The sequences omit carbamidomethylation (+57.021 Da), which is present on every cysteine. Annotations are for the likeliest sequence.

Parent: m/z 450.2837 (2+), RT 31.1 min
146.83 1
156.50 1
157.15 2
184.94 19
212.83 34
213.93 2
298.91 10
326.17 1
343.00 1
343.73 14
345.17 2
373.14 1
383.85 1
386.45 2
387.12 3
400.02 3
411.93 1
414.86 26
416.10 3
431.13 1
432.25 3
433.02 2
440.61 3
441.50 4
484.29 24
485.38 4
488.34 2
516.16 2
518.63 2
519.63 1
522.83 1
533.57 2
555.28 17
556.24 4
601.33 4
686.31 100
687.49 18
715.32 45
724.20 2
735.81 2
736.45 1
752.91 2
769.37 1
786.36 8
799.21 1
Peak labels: 715.32 (y6); 184.94 (b2); 298.91 (b3); 786.36 (y7); 601.33 (y5); 488.34 (y4); 157.15 (a2)
Potential peptides:
- LANLDIIK [very strong]
Elemental formula: C41H74N10O12
Calculated mass: 898.5488 Da
Share of listed intensity explained: 24%
Source protein: IclR family transcriptional regulator (C8U37_10587, A0A2T5IN09)
Protein's organism: Trichococcus patagoniensis
Order not shown by the fragments: D5-K8

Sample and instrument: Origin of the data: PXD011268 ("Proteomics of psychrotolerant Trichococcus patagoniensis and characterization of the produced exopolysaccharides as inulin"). The biological material was derived from Trichococcus patagoniensis. The sample: strain: DSM 18806T; material: cells; treatment: growth at 30 °C; extract: French press lysate, in-gel tryptic digest; fraction: gel slice c. The protein sample was treated with trypsin for digestion. Which instrument and fragmentation? LTQ Orbitrap and CID. Expect fragment mass errors of up to 0.5 m/z.